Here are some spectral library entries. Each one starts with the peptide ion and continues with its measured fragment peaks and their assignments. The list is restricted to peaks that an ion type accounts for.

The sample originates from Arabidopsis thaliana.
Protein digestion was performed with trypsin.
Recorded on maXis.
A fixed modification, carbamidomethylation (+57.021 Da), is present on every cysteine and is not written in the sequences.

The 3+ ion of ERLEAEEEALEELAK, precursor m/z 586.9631
218.150 20 y2
286.154 15 b2
314.171 24 int LEA
331.233 17 y3
372.175 17 int LEE
420.204 15 b7-H2O(2+)
443.214 22 int LEAE
460.279 26 y4
528.278 46 b4
571.300 33 y5-H2O
572.287 22 y5-NH3
599.311 68 b5
700.365 51 a6
702.404 85 y6
728.356 100 b6
773.444 56 y7
829.403 14 a7
857.401 56 b7
902.480 29 y8
986.452 46 b8
Confidence in the match: high

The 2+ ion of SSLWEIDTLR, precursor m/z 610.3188
270.144 15 b3-H2O
389.248 39 y3
474.236 15 b4
487.251 8 y4-NH3
504.276 29 y4
603.275 7 b5
617.360 66 y5
728.391 17 y6-H2O
746.401 100 y6
932.483 94 y7
1045.561 9 y8
Confidence in the match: high

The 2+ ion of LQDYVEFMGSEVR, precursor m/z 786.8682
225.122 5 b2-NH3
242.146 7 b2
244.091 5 int QD
274.183 5 y2
340.144 6 b3-NH3
357.170 20 b3
407.149 10 int QDY
413.199 6 y7(2+)
490.262 7 y4
492.240 15 a4
520.232 7 b4
547.273 30 y5
619.293 8 b5
678.312 19 y6
825.374 36 y7
954.421 82 y8
1053.488 54 y9
1216.552 15 y10
1217.551 15 y10 isotope
1331.573 100 y11
Confidence in the match: high

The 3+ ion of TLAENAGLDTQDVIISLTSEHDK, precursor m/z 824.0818
215.139 15 b2
286.176 14 b3
315.129 8 int AEN
386.166 10 int AENA
387.224 7 a4
399.198 6 y3
415.217 18 b4
512.234 17 b5-NH3
515.268 7 y9(2+)
529.261 9 b5
571.806 7 y10(2+)
582.290 12 b6-H2O
583.272 20 b6-NH3
600.298 24 b6
615.275 13 y5
640.294 6 b7-NH3
716.316 28 y6
770.408 8 b8
793.409 9 y14(2+)
818.406 13 precursor-NH3(3+)
829.405 14 y7
850.918 27 y15(2+)
907.463 15 y16(2+)
916.436 54 y8
935.974 100 y17(2+)
971.492 41 y18(2+)
1020.003 6 y19-NH3(2+)
1028.515 70 y19(2+)
1084.030 8 y20-H2O(2+)
1093.033 40 y20(2+)
1119.541 12 y21-H2O(2+)
1128.554 84 y21(2+)
1142.604 24 y10
1229.560 8 b12
1328.633 7 b13
1356.700 8 y12
Confidence in the match: high